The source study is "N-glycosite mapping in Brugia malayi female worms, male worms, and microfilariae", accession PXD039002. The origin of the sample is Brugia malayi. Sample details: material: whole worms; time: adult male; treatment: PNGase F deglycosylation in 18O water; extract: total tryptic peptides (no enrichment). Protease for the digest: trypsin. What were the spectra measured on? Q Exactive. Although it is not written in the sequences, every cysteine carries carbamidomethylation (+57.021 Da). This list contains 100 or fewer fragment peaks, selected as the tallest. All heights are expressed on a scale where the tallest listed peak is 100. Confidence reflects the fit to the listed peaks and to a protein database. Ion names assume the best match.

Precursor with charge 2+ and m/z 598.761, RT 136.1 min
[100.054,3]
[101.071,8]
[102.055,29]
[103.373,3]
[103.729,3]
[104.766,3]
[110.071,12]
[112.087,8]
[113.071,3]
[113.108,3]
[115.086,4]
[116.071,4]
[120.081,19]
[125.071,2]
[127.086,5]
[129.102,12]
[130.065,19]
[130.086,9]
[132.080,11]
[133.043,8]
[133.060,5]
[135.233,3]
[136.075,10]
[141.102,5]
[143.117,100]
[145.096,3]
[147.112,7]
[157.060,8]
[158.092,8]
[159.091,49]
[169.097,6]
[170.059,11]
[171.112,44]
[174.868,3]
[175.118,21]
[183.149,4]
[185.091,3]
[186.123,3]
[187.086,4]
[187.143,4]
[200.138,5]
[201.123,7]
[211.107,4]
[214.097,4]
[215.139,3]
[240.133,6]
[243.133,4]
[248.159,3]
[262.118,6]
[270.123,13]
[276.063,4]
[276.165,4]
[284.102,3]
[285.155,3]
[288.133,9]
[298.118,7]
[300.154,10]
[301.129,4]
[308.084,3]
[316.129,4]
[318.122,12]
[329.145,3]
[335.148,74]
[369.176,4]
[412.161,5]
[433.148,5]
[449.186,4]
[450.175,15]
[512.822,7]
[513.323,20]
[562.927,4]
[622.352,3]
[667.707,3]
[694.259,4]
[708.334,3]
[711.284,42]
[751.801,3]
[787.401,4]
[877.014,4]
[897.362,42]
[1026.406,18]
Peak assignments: y1 = 175.118; y2 = 335.148; y3 = 450.175; y5 = 711.284; y6 = 897.362; y6++ = 449.186; y7 = 1026.406; b2 = 171.112; b3 = 300.154; y1-NH3 = 158.092; y2-NH3 = 318.122; y3-NH3 = 433.148; y5-NH3 = 694.259; a2 = 143.117; int. LE-CO = 215.139; int. LE = 243.133; int. NF = 262.118; int. DC = 276.063; int. EW-CO = 288.133; int. EW-H2O = 298.118; int. WN = 301.129; int. EW = 316.129; imm(E) = 102.055; imm(R-NH3) = 112.087; imm(F) = 120.081; imm(C(cam)) = 133.043; imm(W) = 159.091
Call: GLEWNFDCR
Confidence in the match: secure
Mods: only the fixed ones
Elemental formula: C52H73N15O16S
Bond coverage: 6 of 8
From protein: Acetyl-coenzyme A synthetase (Bma-acs-19, A0A1P6BVP6)